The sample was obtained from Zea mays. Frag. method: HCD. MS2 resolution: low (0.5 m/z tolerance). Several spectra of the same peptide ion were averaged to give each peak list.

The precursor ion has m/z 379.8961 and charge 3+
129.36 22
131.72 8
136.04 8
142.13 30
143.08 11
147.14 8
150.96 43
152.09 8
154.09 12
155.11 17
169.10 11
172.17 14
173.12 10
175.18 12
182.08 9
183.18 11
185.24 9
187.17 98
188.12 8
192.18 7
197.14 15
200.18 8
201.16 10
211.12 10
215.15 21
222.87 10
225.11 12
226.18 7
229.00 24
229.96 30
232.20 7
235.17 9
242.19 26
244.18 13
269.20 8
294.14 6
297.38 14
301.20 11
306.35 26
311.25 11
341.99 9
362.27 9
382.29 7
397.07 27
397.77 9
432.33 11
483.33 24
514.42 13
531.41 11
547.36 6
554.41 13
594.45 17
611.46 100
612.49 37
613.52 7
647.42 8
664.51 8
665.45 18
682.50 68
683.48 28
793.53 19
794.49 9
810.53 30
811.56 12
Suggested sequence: ITLQAPGRGPK - 0.99
Modifications: none; Molecular formula: C50H88N16O14; Theoretical neutral mass: 1136.6666 Da; Matched intensity: 46%; Residues the ladder does not order: I1-T2, G7-R8
Peak annotations:
| m/z | ion |
|---|---|
| 611.46 | y6 |
| 187.17 | a2 |
| 682.50 | y7 |
| 612.49 | y6 isotope |
| 810.53 | y8 |
| 683.48 | y7 isotope |
| 306.35 | y6(2+) |
| 215.15 | b2 |
| 793.53 | y8-NH3 |
| 594.45 | y6-NH3 |
| 514.42 | y5 |
| 244.18 | y2 |
| 811.56 | y8 isotope |
| 301.20 | y3 |
| 794.49 | y8-NH3 isotope |
| 341.99 | y7(2+) |
| 147.14 | y1 |